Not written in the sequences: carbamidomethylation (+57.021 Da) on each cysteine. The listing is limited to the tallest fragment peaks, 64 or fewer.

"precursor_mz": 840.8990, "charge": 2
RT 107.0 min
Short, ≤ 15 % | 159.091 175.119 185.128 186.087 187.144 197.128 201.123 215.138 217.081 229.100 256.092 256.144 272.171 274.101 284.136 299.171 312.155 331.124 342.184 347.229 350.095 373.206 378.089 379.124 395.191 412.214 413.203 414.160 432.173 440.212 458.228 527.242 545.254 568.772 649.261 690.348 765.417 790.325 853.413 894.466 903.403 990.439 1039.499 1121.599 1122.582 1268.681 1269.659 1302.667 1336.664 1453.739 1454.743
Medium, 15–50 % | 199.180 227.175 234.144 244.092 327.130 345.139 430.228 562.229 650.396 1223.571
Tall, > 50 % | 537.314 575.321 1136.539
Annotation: y2 +SK at 234.144; y3 +I at 347.229; y5 +PM at 575.321; y6 +D at 690.348; y7 +Y at 853.413; y8 +W at 1039.499; y9 +P at 1136.539; y9(2+) at 568.772; y10 +S at 1223.571; y11 +I at 1336.664; b3 +AGD at 244.092; b4 +T at 345.139; b5 +I at 458.228; b6 +S at 545.254; b4-H2O at 327.130; b5-H2O at 440.212; b6-H2O at 527.242; a5 at 430.228; internal TI-CO at 187.144; internal TI-H2O at 197.128; internal IS at 201.123; internal TI at 215.138; internal DT at 217.081; internal PM at 229.100; internal GDT-H2O at 256.092; internal GDT at 274.101; internal PMI at 342.184; internal PWYD at 562.229; internal PWYDPM at 790.325; immonium W at 159.091
Potential peptides:
#1 AGDTISPWYDPMISK, almost certain
Molecular formula: C76H113N17O24S
Calculated monoisotopic mass: 1679.7865 Da
Precursor error: -1.8 ppm
Backbone bonds with an ion: 10 of 14
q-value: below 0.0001
Protein match: Methylcrotonyl-CoA carboxylase, alpha subunit (mccA, Q5LPR0)
Protein positions: 376-390
Taxon: Ruegeria pomeroyi
Measured neutral mass: 1679.783 Da
Further peaks fit a co-eluting peptide: ILGQFNLEDIPPAPR, charge 2, m/z 840.46; its peaks: y1 at 175.119; b2 at 227.175; y2 at 272.171; y5 at 537.314; y6 at 650.396; y8 at 894.466; y10 at 1121.599; y13 at 1453.739

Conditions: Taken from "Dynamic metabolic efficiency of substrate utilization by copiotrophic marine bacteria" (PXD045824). Organisms in this study: Alteromonas macleodii and Ruegeria pomeroyi DSS-3. Recorded for this sample: strain: DSS-3; material: cells; medium: acetate. Digest: trypsin. The mass spectrometer used for acquisition was Orbitrap Fusion.